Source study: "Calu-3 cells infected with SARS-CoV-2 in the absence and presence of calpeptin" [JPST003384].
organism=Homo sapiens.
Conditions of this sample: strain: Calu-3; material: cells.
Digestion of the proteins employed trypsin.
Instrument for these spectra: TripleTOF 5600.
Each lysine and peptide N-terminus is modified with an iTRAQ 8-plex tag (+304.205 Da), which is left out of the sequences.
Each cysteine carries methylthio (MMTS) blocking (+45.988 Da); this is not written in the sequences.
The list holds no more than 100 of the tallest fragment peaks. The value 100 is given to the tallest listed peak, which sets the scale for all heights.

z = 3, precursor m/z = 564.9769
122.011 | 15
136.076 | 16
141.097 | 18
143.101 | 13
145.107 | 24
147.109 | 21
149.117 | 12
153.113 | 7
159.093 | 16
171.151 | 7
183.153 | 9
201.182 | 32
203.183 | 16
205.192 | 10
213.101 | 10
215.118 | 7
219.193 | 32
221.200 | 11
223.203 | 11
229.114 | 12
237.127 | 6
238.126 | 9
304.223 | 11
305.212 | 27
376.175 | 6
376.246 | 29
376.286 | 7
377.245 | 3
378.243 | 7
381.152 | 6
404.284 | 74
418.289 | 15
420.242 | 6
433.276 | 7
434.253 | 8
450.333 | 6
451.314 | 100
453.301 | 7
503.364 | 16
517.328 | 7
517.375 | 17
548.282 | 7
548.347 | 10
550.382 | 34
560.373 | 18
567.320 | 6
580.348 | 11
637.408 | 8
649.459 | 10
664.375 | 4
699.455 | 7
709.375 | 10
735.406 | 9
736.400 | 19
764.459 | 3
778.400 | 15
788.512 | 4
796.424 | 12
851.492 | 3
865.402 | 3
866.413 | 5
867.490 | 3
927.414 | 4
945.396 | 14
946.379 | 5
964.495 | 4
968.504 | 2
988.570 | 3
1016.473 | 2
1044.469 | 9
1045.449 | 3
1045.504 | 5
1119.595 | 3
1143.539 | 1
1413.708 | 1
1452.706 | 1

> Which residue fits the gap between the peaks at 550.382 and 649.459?
The gap amounts to 99.077; the matching residue is valine (V) at residue mass 99.068.

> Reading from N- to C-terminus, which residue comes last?
That is lysine (K).

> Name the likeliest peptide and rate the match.
VVGCSCVVVK
Posterior probability: 99%

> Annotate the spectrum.
305.212 cleaved tag, 376.286 a1, 404.284 b1, 451.314 y1, 550.382 y2, 560.373 b3, 649.459 y3, 709.375 b4, 778.400 b5-18, 945.396 b6, 1016.473 a7, 1044.469 b7, 1143.539 b8

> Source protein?
Small ribosomal subunit protein eS12 (RPS12, P25398), residues 103 to 112.

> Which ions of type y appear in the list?
y1, y2 and y3.